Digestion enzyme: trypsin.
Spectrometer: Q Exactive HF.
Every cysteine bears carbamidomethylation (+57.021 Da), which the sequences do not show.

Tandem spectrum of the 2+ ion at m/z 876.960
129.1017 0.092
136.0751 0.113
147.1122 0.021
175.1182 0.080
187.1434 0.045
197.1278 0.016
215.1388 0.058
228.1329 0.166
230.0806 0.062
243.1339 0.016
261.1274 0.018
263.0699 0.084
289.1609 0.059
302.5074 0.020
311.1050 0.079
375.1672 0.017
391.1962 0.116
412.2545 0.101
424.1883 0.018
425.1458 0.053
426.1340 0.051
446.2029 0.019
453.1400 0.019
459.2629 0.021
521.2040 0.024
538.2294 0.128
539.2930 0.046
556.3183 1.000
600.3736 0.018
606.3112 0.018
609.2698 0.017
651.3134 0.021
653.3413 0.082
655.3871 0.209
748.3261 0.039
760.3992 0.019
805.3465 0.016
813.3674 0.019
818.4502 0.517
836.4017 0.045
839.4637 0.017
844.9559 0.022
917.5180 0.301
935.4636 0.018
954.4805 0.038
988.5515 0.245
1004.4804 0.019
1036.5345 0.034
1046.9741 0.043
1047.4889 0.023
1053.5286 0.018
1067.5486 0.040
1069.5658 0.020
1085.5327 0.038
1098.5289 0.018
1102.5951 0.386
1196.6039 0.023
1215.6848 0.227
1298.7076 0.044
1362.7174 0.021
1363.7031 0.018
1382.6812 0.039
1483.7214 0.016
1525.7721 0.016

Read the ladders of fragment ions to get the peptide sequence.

The precursor at m/z 876.960 with charge 2+ has a neutral mass of 1751.905 Da.

For the y series, read from the C-terminus and start from water plus a proton (19.018):
y1 175.1182: +156.1004 = R
y2 289.1609: +114.0427 = N
y4 459.2629: +170.1020 = a gap consistent with A + V, or G + L/I
y5 556.3183: +97.0554 = P
y6 655.3871: +99.0688 = V
y7 818.4502: +163.0631 = Y
y8 917.5180: +99.0678 = V
y9 988.5515: +71.0335 = A
y10 1102.5951: +114.0436 = N
y11 1215.6848: +113.0897 = L/I
y12 1362.7174: +147.0326 = M(+15.99)
y13 1525.7721: +163.0547 = Y
Delta mass, final y ion to intact peptide (MH+): 227.14 = a gap consistent with A + R, or L/I + N, or Q + V

Start at 1.007 (a proton) and follow the b series from the N-terminus:
b2 228.1329: +227.1256 = a gap consistent with A + R, or L/I + N, or Q + V
b3 391.1962: +163.0633 = Y
b4 538.2294: +147.0332 = M(+15.99)
b5 651.3134: +113.0840 = L/I
b7 836.4017: +185.0883 = a gap consistent with A + N, or G + Q
b8 935.4636: +99.0619 = V
b9 1098.5289: +163.0653 = Y

Reading, N- to C-terminus: [227.1256]YM(+15.99)LNAVYVP[170.1020]NR (unresolved stretches are given as masses). L is written for L/I.

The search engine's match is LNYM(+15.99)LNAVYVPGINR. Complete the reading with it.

227.1256 Da is LN, whose residues add up to 227.127.
170.1020 Da is GI, whose residues add up to 170.106.
Peptide mass: 1751.903 Da (calculated).

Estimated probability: 99%
Ions assigned: y5 556.3183, y7 818.4502, y10 1102.5951, y8 917.5180, y9 988.5515, y11 1215.6848, y6 655.3871, b2 228.1329, b4 538.2294, b3 391.1962, imm(Y) 136.0751, y1 175.1182, int YM(+15.99) 311.1050, y2 289.1609, int NYM(+15.99) 425.1458, y5-NH3 539.2930, b7 836.4017, b6-NH3 748.3261, b4-NH3 521.2040, precursor-CH4SO²⁺ 844.9559, y12 1362.7174, b5 651.3134, y4 459.2629, int M(+15.99)LNA 446.2029, b8 935.4636, int M(+15.99)L 261.1274, b9 1098.5289, int YM(+15.99)L 424.1883, int M(+15.99)LN 375.1672, y13 1525.7721, int VP 197.1278